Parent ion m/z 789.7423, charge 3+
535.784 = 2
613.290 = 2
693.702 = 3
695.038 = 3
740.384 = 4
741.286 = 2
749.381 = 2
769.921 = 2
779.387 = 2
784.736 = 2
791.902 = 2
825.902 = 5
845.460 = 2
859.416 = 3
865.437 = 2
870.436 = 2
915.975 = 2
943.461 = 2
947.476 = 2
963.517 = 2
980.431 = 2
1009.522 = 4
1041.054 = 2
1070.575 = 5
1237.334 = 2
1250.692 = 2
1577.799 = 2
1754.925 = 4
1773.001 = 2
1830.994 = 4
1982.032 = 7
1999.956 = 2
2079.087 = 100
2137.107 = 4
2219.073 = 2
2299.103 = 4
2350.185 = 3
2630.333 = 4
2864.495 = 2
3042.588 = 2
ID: [+27.9949]-M[+15.9949]IPGGLSEAKPATPEIQEIVDK (confidence 20%); alternatively [+27.9949]-MIP[+15.9949]GGLSEAKPATPEIQEIVDK (confidence 20%); alternatively something else (confidence 60%)
Ion assignments (best match):
- 535.78: y9^2
- 613.29: b6
- 693.70: y20^3
- 769.92: y14^2
- 947.48: b18^2
- 1070.58: y9
- 1754.93: y16
- 1982.03: y19
- 2079.09: y20

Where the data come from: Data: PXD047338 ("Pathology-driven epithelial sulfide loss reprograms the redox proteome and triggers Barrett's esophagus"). Sampled organism(s): Homo sapiens. Sample details: material: esophageal biopsy. Proteins were subjected to digestion with trypsin. Run on timsTOF Pro 2.